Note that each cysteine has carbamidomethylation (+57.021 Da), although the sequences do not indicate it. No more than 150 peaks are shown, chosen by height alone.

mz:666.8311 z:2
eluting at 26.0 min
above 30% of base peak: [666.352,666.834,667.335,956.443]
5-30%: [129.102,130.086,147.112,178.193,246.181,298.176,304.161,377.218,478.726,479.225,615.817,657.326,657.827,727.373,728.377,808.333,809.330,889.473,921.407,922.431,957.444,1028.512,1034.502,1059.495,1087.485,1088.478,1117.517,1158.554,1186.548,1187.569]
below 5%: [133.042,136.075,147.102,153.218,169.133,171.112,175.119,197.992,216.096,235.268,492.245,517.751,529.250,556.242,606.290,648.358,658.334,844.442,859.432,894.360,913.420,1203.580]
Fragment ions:
147.11 → y1
246.18 → y2
377.22 → y3
492.25 → y4
606.29 → y5
727.37 → b7
956.44 → b9
478.73 → b9 2+
1087.49 → b10
1186.55 → b11
129.10 → y1-H2O
130.09 → y1-NH3
1158.55 → a11
657.83 → precursor-H2O 2+
666.83 → precursor 2+
479.23 → b9 2+ M+1
658.33 → precursor-H2O 2+ M+1
667.34 → precursor 2+ M+1
728.38 → b7 M+1
957.44 → b9 M+1
1088.48 → b10 M+1
What it could be:
1. VLRGDADNDMVK | very likely, 90%
Formula: C54H93N17O20S; Calculated monoisotopic mass: 1331.6503 Da; Error: -2.0 ppm; Matched intensity: 62%; Cleavages seen: 5 of 11; Protein match: ATP-binding cassette sub-family A member 2 (ABCA2, Q9BZC7); Taxon: Homo sapiens; Residues whose order the peaks leave open: V1-D7

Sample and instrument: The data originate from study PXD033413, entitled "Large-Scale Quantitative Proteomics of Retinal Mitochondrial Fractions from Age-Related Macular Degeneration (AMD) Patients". Source organism: Homo sapiens. Proteolytic enzyme: trypsin. Instrument used: Orbitrap Fusion Lumos.